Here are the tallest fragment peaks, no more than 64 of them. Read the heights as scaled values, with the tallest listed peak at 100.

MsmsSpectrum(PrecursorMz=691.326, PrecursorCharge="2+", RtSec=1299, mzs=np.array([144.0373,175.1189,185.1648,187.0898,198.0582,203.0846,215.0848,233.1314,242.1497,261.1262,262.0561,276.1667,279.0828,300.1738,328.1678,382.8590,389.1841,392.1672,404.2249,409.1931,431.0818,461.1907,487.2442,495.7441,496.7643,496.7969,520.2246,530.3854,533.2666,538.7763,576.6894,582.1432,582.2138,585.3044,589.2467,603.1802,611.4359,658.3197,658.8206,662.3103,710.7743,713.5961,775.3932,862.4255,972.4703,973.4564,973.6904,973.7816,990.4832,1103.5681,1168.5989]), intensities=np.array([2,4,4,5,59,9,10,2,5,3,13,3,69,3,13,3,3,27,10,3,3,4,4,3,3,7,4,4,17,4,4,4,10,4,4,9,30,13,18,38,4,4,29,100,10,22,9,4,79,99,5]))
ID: MM[Oxidation]IQSIEEQTR (75%); or M[Oxidation]MIQSIEEQTR (20%)
The doubt is over which residue is modified.
Measured neutral mass: 1380.637 Da
Assigned peaks for the leading candidate: 862.4255 [y7], 1103.5681 [y9], 990.4832 [y8], 279.0828 [b2], 662.3103 [y5], 775.3932 [y6], 392.1672 [b3], 973.4564 [y8-NH3], 533.2666 [y4], 328.1678 [b3-CH4SO], 404.2249 [y3], 215.0848 [b2-CH4SO], 972.4703 [y8-H2O], 242.1497 [int IQ], 520.2246 [b4], 589.2467 [b5-H2O], 175.1189 [y1], 261.1262 [int M[Oxidation]I], 389.1841 [int M[Oxidation]IQ], 495.7441 [y8(2+)], 276.1667 [y2], 233.1314 [int M[Oxidation]I-CO]

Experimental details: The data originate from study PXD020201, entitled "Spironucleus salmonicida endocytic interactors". The material is from Spironucleus salmonicida. Experimental condition: extract: native anti-HA co-immunoprecipitation eluate. The protease used was trypsin. Spectrometer: Orbitrap Fusion Lumos.